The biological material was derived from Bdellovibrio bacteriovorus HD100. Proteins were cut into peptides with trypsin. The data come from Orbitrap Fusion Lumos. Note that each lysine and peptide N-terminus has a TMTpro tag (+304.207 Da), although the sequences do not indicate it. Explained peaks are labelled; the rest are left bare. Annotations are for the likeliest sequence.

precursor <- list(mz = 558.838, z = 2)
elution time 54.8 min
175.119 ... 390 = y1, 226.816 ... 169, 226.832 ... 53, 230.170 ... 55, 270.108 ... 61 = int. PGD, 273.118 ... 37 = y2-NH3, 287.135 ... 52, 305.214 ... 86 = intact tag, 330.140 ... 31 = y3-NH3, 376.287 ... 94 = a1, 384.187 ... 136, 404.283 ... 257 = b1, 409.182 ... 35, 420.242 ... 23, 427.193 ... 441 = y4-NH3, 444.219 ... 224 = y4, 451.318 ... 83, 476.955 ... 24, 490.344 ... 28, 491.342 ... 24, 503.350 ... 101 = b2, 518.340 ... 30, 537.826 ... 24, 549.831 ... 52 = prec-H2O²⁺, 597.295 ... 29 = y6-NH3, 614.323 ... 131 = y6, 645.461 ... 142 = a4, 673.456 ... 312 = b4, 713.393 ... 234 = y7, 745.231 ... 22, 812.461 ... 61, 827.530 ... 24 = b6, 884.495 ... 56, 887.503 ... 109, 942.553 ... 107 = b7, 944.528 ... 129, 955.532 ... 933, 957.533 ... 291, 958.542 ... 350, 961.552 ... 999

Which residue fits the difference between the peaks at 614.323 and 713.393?
The observed gap, 99.070, agrees with the residue mass of valine (V), 99.068.

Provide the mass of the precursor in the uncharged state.
Applying (m/z − 1.00728) × 2 yields 1115.661 Da.

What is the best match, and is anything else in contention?
VVGLPGDR (firm, 99%)

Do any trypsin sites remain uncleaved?
The peptide contains none.